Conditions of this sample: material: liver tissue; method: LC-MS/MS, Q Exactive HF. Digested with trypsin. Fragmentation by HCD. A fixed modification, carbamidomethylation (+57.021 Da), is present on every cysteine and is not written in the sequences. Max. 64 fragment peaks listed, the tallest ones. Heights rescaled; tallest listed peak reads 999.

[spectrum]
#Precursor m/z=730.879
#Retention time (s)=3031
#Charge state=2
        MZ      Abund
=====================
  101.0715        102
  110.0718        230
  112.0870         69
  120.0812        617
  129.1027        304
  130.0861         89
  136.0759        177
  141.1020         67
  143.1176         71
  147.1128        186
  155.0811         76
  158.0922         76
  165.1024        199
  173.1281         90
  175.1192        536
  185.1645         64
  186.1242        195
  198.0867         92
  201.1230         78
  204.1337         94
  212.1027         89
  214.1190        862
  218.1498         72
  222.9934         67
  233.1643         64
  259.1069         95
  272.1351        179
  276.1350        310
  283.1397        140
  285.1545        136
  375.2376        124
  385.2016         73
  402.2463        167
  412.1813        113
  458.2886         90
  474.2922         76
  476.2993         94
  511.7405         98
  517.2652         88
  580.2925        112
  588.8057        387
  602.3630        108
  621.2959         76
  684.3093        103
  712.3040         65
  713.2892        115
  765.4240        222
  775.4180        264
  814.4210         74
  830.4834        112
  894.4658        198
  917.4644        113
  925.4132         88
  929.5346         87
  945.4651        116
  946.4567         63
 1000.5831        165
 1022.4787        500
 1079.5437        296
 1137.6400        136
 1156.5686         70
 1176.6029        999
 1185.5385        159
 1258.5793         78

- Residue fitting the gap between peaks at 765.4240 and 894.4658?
  The residue matching the gap of 129.0418 is glutamate (E), residue mass 129.0426.

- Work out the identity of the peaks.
  101.0715  Q immonium
112.0870  R-NH3 immonium
136.0759  Y immonium
155.0811  internal-PG
158.0922  y1-NH3
173.1281  internal-VT-CO
175.1192  y1
186.1242  a2
201.1230  internal-VT
214.1190  b2
283.1397  internal-PGQ
285.1545  b3
375.2376  y3
412.1813  internal-PGQE
580.2925  y10-NH3^2+
588.8057  y10^2+
602.3630  y5
765.4240  y6
894.4658  y7
1079.5437  y9
1176.6029  y10

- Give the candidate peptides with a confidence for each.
  1) (carb)-GLAPGQEYQVTVR, 99%

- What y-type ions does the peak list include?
  y1, y3, y5, y6, y7, y9 and y10.